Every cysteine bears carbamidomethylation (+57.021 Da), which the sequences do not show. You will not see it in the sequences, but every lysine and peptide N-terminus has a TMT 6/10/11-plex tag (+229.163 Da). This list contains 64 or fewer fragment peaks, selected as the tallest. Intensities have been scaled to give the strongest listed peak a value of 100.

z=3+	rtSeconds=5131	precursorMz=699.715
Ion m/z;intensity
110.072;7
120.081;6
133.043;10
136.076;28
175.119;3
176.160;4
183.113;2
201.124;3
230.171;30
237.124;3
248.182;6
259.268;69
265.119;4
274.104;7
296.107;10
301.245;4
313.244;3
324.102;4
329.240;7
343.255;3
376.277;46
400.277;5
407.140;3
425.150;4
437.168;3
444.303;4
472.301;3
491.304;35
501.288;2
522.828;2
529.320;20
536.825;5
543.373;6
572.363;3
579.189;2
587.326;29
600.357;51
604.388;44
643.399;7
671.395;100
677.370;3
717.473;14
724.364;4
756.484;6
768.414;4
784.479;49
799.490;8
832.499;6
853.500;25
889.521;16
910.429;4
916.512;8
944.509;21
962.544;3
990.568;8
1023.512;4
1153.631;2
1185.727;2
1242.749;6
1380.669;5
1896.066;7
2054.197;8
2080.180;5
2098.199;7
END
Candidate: VAEAAICYTGDILDK
Estimated probability: 99%
Molecular formula: C87[13C]8H155N19[15N]2O29S | Calculated monoisotopic mass: 2096.1229 Da | Explained intensity: 69% | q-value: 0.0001 | Source protein: Pyruvate carboxylase (pyc, Q9KWU4) | Location: 670-684 | Taxon: Bacillus subtilis
Explained peaks: 376.277 y1, 491.304 y2, 604.388 y3, 717.473 y4, 832.499 y5, 889.521 y6, 990.568 y7, 1153.631 y8, 329.240 b1, 400.277 b2, 529.320 b3, 600.357 b4, 671.395 b5, 784.479 b6, 944.509 b7, 1380.669 b11, 301.245 a1, 572.363 a4, 643.399 a5, 756.484 a6, 916.512 a7, 237.124 internal YT-CO, 265.119 internal YT, 274.104 internal TGD, 296.107 internal CY-CO, 324.102 internal CY, 407.140 internal CYT-H2O, 425.150 internal CYT, 437.168 internal YTGD, 133.043 imm(C(cam)), 136.076 imm(Y), 230.171 tag ion

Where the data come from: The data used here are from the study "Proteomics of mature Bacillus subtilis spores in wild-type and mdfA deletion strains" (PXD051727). The sample was sourced from Bacillus subtilis PY79. Sample conditions: strain: PY79; material: mature spores; extract: high pH reversed-phase peptide fraction; fraction: 4. Digestion enzyme: trypsin. MS instrument: Orbitrap Fusion.